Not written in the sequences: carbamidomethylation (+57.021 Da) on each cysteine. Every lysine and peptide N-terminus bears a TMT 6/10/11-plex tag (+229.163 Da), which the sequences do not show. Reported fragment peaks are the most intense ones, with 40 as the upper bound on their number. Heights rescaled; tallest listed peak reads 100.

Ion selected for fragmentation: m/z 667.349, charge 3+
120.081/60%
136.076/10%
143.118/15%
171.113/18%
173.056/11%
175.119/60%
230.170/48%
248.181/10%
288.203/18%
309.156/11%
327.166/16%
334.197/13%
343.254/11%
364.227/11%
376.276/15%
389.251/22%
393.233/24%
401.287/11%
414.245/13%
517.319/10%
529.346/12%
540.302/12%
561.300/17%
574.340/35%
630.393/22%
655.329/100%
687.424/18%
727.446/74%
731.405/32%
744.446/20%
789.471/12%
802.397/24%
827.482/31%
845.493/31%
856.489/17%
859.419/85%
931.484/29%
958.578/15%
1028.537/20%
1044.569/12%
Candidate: YFDFGLGDEPTQILR
ID confidence: near certain, 99%
Modified residues: only the fixed ones | Calculated mass: 1999.0254 Da | Share of listed intensity explained: 66% | Cleavages seen: 13 of 14 | Taxon: Synechococcus elongatus
Fragment assignments: imm. F = 120.081, imm. Y = 136.076, internal-GL-CO = 143.118, internal-GL = 171.113, internal-GD = 173.056, y1 = 175.119, cleaved tag = 230.170, y2 = 288.203, internal-PTQ-H2O = 309.156, internal-PTQ = 327.166, y6²⁺ = 364.227, b1 = 393.233, y3 = 401.287, y4 = 529.346, b2 = 540.302, y5 = 630.393, b3 = 655.329, y6 = 727.446, b4 = 802.397, y7 = 856.489, b5 = 859.419, y9 = 1028.537

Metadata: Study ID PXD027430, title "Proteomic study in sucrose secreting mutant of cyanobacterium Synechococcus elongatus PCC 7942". The material is from Synechococcus elongatus PCC 7942 = FACHB-805. Conditions of this sample: strain: PCC 7942. The peptides result from digestion with trypsin. Analysis was carried out on Q Exactive HF.